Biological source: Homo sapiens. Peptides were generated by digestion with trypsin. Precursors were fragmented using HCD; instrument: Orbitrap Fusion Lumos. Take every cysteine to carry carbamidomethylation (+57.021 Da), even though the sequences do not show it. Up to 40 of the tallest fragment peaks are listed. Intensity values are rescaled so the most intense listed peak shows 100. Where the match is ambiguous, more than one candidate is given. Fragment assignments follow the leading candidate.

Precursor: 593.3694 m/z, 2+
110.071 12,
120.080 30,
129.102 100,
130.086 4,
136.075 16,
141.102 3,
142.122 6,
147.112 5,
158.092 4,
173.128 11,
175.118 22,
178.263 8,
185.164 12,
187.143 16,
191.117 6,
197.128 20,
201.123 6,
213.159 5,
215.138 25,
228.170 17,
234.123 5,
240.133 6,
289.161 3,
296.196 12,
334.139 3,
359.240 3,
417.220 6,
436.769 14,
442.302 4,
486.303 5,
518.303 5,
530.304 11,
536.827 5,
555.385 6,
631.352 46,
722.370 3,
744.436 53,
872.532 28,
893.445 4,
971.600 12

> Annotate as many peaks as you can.
175.118 y1 +R, 289.161 y2 +N, 417.220 y3 +Q, 530.304 y4 +I, 631.352 y5 +T, 744.436 y6 +L, 872.532 y7 +K, 436.769 y7²⁺, 971.600 y8 +V, 486.303 y8²⁺, 536.827 y9²⁺ +T, 215.138 b2 +IT, 442.302 b4 +VK, 555.385 b5 +L, 158.092 y1-NH3, 197.128 b2-H2O, 296.196 b3-H2O, 187.143 a2, 173.128 internal TV-CO, 201.123 internal TV, 228.170 internal VK

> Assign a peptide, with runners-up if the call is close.
ITVKLTIQNR
ID confidence: confident, 99%

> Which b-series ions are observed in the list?
b2, b4 and b5.

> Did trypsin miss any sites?
1 skipped, after K4.

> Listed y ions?
y1, y2, y3, y4, y5, y6, y7, y8 and y9.

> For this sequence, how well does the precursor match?
The deviation from the calculated m/z of 593.3693 is +0.1 ppm.